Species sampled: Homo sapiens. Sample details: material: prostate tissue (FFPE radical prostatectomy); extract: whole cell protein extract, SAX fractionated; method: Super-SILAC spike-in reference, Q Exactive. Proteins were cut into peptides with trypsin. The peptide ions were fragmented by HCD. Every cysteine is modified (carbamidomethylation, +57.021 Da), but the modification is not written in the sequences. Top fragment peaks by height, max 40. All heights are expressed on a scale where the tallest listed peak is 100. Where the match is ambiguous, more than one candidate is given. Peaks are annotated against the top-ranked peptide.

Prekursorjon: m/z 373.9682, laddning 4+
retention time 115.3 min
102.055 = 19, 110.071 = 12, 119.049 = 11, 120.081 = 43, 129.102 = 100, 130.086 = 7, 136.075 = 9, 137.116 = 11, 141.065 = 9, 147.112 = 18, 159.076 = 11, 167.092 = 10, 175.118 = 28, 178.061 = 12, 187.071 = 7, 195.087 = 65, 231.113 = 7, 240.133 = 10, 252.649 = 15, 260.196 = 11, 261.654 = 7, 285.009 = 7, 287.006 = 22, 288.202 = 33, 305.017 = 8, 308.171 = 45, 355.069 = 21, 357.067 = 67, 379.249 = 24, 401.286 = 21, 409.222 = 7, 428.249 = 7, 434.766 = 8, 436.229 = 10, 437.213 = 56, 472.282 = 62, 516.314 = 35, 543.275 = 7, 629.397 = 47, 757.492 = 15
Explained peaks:
* 175.118 = y1+
* 288.202 = y2+
* 401.286 = y3+
* 516.314 = y4+
* 629.397 = y5+
* 757.492 = y6+
* 379.249 = y6++
* 472.282 = y8++
* 195.087 = b2+
* 308.171 = b3+
* 437.213 = b4+
* 434.766 = y7-H2O++
* 167.092 = a2+
* 159.076 = internal-GE-CO
* 187.071 = internal-GE
* 428.249 = internal-IGEK
* 102.055 = immonium E
* 110.071 = immonium H
Peptide: GHLEIGEKLDIIR (confidence 0.99)
PTMs: none
Monoisotopic mass: 1491.8409 Da
Error: +1.8 ppm
Explained intensity: 55%
Cleavages seen: 10 of 12
Protein: Serine--tRNA ligase, mitochondrial (SARS2, Q9NP81)
Precursor neutral mass: 1491.844 Da
Order taken from the database: G1-H2, G6-E7